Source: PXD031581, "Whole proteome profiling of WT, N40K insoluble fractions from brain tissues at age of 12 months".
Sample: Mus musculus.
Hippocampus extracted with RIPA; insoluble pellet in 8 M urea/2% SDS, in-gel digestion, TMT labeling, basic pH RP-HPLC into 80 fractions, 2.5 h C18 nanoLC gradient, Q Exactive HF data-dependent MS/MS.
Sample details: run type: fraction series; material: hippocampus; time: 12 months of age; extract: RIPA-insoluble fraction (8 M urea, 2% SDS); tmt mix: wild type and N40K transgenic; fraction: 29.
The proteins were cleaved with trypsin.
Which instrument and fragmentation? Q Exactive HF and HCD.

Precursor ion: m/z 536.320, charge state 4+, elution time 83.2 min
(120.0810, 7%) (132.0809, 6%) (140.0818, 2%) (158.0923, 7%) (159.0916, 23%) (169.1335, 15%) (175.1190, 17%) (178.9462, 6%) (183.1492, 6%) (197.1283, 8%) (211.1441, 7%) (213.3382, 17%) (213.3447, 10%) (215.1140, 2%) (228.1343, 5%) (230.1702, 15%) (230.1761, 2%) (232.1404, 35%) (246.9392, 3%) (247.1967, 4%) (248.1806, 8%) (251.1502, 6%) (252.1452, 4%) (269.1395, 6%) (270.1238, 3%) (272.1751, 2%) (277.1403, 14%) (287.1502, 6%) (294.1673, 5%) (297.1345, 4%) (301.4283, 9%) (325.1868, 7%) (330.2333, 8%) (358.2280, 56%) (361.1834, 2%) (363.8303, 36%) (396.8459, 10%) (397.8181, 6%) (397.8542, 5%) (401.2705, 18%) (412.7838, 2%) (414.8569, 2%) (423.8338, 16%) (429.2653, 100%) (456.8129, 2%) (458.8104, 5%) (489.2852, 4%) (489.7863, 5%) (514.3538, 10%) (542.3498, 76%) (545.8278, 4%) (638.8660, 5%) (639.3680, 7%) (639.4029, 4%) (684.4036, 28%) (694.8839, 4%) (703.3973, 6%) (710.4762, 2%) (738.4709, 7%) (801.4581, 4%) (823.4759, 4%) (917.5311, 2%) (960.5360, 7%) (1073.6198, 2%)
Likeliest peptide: [TMT6plex]-QALPVQWLHRPLLEGR - very strong, 99%
Mods: a TMT 6/10/11-plex tag on the N-terminus
Bonds covered: 12 of 15
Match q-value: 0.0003
Source protein: E3 ubiquitin-protein ligase listerin (Ltn1, Q6A009)
Protein positions: 958-973
Precursor neutral mass: 2141.251 Da
Fragment ions:
(120.0810, 7%)[?] (132.0809, 6%)[?] (140.0818, 2%)[?] (158.0923, 7%)[y1-NH3+] (159.0916, 23%)[imm(W)] (169.1335, 15%)[internal-PV-CO] (175.1190, 17%)[y1+] (178.9462, 6%)[?] (183.1492, 6%)[internal-LP-CO] (197.1283, 8%)[internal-PV] (211.1441, 7%)[internal-LP] (213.3382, 17%)[?] (213.3447, 10%)[?] (215.1140, 2%)[y2-NH3+] (228.1343, 5%)[internal-VQ] (230.1702, 15%)[cleaved tag] (230.1761, 2%)[?] (232.1404, 35%)[y2+] (246.9392, 3%)[?] (247.1967, 4%)[?] (248.1806, 8%)[?] (251.1502, 6%)[internal-LH] (252.1452, 4%)[?] (269.1395, 6%)[?] (270.1238, 3%)[?] (272.1751, 2%)[?] (277.1403, 14%)[?] (287.1502, 6%)[?] (294.1673, 5%)[internal-HR] (297.1345, 4%)[?] (301.4283, 9%)[?] (325.1868, 7%)[internal-PVQ] (330.2333, 8%)[a1+] (358.2280, 56%)[b1+] (361.1834, 2%)[y3+] (363.8303, 36%)[?] (396.8459, 10%)[?] (397.8181, 6%)[?] (397.8542, 5%)[?] (401.2705, 18%)[a2+] (412.7838, 2%)[?] (414.8569, 2%)[?] (423.8338, 16%)[?] (429.2653, 100%)[b2+] (456.8129, 2%)[?] (458.8104, 5%)[?] (489.2852, 4%)[y8++] (489.7863, 5%)[?] (514.3538, 10%)[a3+] (542.3498, 76%)[b3+] (545.8278, 4%)[y9++] (638.8660, 5%)[y10++] (639.3680, 7%)[y10++ isotope] (639.4029, 4%)[b4+] (684.4036, 28%)[y6+] (694.8839, 4%)[?] (703.3973, 6%)[?] (710.4762, 2%)[a5+] (738.4709, 7%)[b5+] (801.4581, 4%)[?] (823.4759, 4%)[y7-NH3+] (917.5311, 2%)[?] (960.5360, 7%)[y8-NH3+] (1073.6198, 2%)[y9-NH3+]